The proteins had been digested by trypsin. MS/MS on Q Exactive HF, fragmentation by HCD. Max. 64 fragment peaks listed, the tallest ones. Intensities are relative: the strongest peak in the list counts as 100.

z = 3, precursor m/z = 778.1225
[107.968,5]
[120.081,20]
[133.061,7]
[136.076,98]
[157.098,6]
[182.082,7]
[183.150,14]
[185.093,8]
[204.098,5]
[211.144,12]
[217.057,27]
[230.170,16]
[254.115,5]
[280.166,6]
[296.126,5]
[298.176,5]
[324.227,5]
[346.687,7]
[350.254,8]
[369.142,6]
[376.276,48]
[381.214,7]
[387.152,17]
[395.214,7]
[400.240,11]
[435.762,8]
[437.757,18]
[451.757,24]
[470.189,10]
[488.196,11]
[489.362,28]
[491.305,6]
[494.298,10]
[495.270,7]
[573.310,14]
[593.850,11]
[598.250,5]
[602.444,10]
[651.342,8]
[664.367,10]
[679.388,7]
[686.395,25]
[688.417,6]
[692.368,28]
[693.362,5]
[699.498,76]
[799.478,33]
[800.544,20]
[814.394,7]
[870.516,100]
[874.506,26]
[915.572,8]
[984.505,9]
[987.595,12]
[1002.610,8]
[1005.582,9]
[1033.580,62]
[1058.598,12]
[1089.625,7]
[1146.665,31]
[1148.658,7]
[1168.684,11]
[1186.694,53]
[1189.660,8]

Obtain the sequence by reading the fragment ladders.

The 3+ precursor ion, m/z 778.1225, has neutral mass 2331.346 Da.

y ions read from the C-terminal end; the starting point is water plus a proton (19.018):
y1 376.276: +357.258 = K(+229.16)
y2 489.362: +113.086 = L/I
y3 602.444: +113.082 = L/I
y4 699.498: +97.054 = P
y5 800.544: +101.046 = T
y6 915.572: +115.028 = D
y7 1002.610: +87.038 = S
y9 1186.694: +184.084 = a mass that would fit P + S
Step from the last y ion to MH+: 1145.66 = a gap that this step does not resolve

With a proton (1.007) as the starting point, the b ladder from the N-terminus reads:
b? 573.310: +572.303 = a gap that this step does not resolve
b? 686.395: +113.085 = L/I
b? 799.478: +113.083 = L/I
b? 870.516: +71.038 = A
b? 1033.580: +163.064 = Y
b? 1146.665: +113.085 = L/I

Combined: [gap 572.303]LLAYL[gap 184.084]SDTPLLK[TMT6plex]. These steps give only the mass of each gap. Each L may be isoleucine.

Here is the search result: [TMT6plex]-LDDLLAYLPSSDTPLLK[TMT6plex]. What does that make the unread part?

572.303 = [TMT6plex]-LDD (calculated 572.301)
184.084 = PS (calculated 184.085)
Total: 2331.334 Da calculated, 2331.346 Da from the precursor.

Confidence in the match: 0.99
Identified fragments:
- immonium Y, 136.08
- internal PS-CO, 157.10
- internal LP-CO, 183.15
- internal PS, 185.09
- internal LP, 211.14
- tag ion, 230.17
- internal LPS-H2O, 280.17
- internal LPS, 298.18
- internal PLL, 324.23
- y4++, 350.25
- y1, 376.28
- internal PSSD, 387.15
- y2, 489.36
- b3, 573.31
- y9++, 593.85
- y3, 602.44
- b4, 686.40
- y4, 699.50
- b5, 799.48
- y5, 800.54
- b6, 870.52
- y6, 915.57
- y7, 1002.61
- a7, 1005.58
- b7, 1033.58
- b8, 1146.67
- y9-H2O, 1168.68
- y9, 1186.69